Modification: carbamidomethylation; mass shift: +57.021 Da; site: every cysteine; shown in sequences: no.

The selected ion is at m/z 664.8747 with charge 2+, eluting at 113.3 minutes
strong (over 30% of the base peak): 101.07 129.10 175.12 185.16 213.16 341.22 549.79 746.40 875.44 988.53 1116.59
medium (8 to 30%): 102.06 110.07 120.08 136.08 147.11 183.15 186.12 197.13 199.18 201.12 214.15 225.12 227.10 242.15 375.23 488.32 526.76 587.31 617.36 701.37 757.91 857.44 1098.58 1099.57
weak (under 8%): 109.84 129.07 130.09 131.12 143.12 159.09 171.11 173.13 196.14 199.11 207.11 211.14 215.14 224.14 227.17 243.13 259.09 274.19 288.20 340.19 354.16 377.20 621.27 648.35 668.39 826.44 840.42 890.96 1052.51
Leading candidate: VLQLEEELSLR, very high, 99%
Chemical formula: C58H101N15O20
Mass error: +0.1 ppm
Matched intensity: 67%
Order not fixed by the main ion series: V1-L2
Fragment matches: 101.07 [imm(Q)]; 102.06 [imm(E)]; 173.13 [LS-28 internal]; 175.12 [y1]; 185.16 [a2]; 201.12 [LS internal]; 213.16 [b2]; 214.15 [LQ-28 internal]; 242.15 [LQ internal]; 259.09 [EE internal]; 288.20 [y2]; 341.22 [b3]; 375.23 [y3]; 488.32 [y4]; 549.79 [y9-18^2]; 617.36 [y5]; 746.40 [y6]; 857.44 [y7-18]; 875.44 [y7]; 988.53 [y8]; 1098.58 [y9-18]; 1099.57 [y9-17]; 1116.59 [y9]

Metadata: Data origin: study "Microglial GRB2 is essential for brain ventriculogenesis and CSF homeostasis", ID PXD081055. Source organism: Mus musculus. Sample details: material: whole brain; genotype: wild type (Grb2 fl/fl control). The enzyme used for digestion was trypsin. Spectra from Q Exactive Plus, fragmentation method HCD.